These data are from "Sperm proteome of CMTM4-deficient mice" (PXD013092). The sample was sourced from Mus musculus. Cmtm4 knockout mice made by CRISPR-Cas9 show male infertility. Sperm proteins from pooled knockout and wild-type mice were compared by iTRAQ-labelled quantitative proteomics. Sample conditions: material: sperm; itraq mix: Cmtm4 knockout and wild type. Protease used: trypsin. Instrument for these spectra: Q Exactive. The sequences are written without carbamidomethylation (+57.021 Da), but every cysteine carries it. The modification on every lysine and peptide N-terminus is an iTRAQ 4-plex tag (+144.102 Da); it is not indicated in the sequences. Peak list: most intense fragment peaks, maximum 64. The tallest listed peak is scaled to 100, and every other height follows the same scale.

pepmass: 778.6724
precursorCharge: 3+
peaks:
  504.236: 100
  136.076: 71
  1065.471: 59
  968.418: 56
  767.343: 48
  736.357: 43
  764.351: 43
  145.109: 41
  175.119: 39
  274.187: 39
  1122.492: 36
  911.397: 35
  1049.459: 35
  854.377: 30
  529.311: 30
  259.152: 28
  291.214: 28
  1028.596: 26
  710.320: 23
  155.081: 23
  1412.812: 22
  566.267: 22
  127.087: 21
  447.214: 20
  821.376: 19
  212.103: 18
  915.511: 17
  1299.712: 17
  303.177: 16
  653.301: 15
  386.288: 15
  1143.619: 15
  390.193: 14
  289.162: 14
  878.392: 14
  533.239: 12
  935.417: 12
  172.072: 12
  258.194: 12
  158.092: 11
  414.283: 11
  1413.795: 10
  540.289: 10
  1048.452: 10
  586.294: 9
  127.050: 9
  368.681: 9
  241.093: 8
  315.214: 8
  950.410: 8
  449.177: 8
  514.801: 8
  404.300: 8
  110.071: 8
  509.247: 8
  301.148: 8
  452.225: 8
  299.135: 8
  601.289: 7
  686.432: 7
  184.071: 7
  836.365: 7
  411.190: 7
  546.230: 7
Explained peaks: {"504.24": "b4", "136.08": "immonium Y", "1065.47": "y13", "968.42": "y12", "767.34": "y9", "736.36": "a6", "764.35": "b6", "145.11": "whole tag", "175.12": "y1", "1122.49": "y14", "911.40": "y11", "1049.46": "b10", "854.38": "y10", "259.15": "b1", "710.32": "y8", "155.08": "internal GP", "566.27": "y6", "127.09": "internal GP-CO", "447.21": "b3", "821.38": "b7", "212.10": "internal GGP", "653.30": "y7", "390.19": "b2", "289.16": "y3", "878.39": "b8", "533.24": "y13²⁺", "935.42": "b9", "172.07": "internal GN", "158.09": "y1-NH3", "1048.45": "y13-NH3", "950.41": "y12-H2O", "509.25": "y5", "452.23": "y4", "299.14": "internal PGGS", "601.29": "b5", "836.37": "y10-H2O", "546.23": "internal PYGGGN"}
Ranked matches: {"NMGGPYGGGNYGPGGSGGSGGYGGR": "99%"}
Mods: only the fixed ones; Molecular formula: C94[13C]3H140N31[15N]O34S; Theoretical neutral mass: 2333.0001 Da; Precursor mass error: -2.0 ppm; Intensity explained: 73%; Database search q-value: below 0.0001; Protein: Heterogeneous nuclear ribonucleoproteins A2/B1 (Hnrnpa2b1, O88569); Organism: Mus musculus; Residues whose order the peaks leave open: none